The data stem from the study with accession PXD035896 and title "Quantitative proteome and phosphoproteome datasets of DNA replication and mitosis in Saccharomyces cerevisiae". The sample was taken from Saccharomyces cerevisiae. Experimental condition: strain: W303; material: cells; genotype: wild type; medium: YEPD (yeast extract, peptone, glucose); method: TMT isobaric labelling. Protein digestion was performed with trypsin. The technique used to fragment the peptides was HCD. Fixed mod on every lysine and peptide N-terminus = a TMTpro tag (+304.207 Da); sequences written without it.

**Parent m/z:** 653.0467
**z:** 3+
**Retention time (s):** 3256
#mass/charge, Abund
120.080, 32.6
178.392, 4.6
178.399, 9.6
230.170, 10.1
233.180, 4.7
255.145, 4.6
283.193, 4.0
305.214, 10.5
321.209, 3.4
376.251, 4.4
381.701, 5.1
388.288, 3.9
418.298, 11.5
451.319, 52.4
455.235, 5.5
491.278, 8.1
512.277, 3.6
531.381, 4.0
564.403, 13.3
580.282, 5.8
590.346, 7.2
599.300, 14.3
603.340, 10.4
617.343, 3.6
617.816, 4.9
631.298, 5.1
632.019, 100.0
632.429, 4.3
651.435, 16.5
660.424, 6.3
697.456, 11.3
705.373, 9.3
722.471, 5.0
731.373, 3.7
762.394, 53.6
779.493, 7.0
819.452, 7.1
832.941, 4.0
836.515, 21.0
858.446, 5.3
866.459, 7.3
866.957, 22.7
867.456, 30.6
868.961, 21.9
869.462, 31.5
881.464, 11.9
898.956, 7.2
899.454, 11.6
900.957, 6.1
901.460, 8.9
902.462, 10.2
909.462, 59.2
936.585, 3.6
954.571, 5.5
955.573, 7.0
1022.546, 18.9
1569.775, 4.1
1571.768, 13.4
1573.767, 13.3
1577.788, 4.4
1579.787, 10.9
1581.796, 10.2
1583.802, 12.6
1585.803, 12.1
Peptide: ADVDGFLVGGASLK
How sure: almost certain
Molecular formula: C76[13C]14H147N17[15N]4O26; Precursor mass error: +0.3 ppm; Source protein: Triosephosphate isomerase (TPI1, P00942); Location: 224-237; Protein's organism: Saccharomyces cerevisiae; Stretches of unproven order: none
Assigned peaks: immonium F = 120.080, whole tag = 305.214, b1 = 376.251, y1 = 451.319, b2 = 491.278, y2 = 564.403, b3 = 590.346, y3 = 651.435, b4 = 705.373, y4 = 722.471, b5 = 762.394, y5 = 779.493, y6 = 836.515, a6 = 881.464, b6 = 909.462, b7 = 1022.546